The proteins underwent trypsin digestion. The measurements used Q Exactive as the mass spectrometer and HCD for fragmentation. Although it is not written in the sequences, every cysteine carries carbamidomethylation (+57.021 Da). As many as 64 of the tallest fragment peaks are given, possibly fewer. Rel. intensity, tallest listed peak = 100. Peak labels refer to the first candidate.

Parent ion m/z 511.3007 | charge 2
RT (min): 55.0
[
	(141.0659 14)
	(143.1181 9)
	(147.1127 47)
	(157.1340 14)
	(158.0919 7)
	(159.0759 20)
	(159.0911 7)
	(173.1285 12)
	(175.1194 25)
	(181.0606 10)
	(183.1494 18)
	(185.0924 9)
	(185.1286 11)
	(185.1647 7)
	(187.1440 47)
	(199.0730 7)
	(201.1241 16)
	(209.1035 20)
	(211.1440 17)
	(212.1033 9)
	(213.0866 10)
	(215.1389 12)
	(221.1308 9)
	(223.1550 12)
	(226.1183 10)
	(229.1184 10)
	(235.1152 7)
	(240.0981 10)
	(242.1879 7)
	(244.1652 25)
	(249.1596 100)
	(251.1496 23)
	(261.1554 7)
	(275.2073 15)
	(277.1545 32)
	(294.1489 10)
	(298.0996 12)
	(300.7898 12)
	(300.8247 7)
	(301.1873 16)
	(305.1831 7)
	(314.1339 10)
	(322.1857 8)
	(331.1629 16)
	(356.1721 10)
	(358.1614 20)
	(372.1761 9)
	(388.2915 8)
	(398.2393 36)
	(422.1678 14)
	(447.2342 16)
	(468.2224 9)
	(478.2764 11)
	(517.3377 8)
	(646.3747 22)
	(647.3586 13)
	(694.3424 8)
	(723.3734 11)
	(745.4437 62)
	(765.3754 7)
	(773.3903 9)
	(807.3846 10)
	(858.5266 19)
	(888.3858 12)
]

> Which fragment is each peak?
y1 = 147.1127 | y2 = 275.2073 | y3 = 388.2915 | y4 = 517.3377 | y5 = 646.3747 | y6 = 745.4437 | y7 = 858.5266 | b2 = 277.1545 | a2 = 249.1596 | int(VEE) = 358.1614 | int(EEI) = 372.1761

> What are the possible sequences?
YLVEEIKK, probability 99%

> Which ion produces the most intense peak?
m/z: 249.1596 | Ion: a2 | Description: the first 2 residues (YL), charge 1+, minus CO